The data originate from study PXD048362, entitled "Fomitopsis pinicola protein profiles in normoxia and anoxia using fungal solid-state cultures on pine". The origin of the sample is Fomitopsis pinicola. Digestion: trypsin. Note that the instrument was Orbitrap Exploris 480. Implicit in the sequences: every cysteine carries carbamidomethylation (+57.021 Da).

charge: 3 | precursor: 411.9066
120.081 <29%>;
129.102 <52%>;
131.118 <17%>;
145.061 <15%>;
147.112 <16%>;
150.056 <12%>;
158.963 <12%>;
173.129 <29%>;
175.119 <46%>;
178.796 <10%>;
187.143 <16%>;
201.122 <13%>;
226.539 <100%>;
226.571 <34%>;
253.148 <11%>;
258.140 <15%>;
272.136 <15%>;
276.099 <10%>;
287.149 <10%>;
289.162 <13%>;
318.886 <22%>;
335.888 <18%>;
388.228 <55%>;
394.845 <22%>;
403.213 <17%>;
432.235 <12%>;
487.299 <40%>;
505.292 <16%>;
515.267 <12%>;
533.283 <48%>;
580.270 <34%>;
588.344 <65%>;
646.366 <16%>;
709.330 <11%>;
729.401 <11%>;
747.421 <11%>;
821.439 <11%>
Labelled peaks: y1 +R = 175.12, y2 +N = 289.16, y3 +V = 388.23, y4 +V = 487.30, y5 +T = 588.34, b3 +FRQ = 432.24, b4 +T = 533.28, b5 +L = 646.37, b6 +T = 747.42, y2-NH3 = 272.14, b2-NH3 = 287.15, b4-H2O = 515.27, b4-H2O++ = 258.14, b6-H2O = 729.40, a4 = 505.29, internal TV-CO = 173.13, internal TV = 201.12, F immonium = 120.08
Rank 1: FRQTLTVVNR (very strong)
PTMs: none | Chemical formula: C54H92N18O15 | Cleavages seen: 7 of 9 | Precursor neutral mass: 1232.698 Da | Residues whose order the peaks leave open: F1-Q3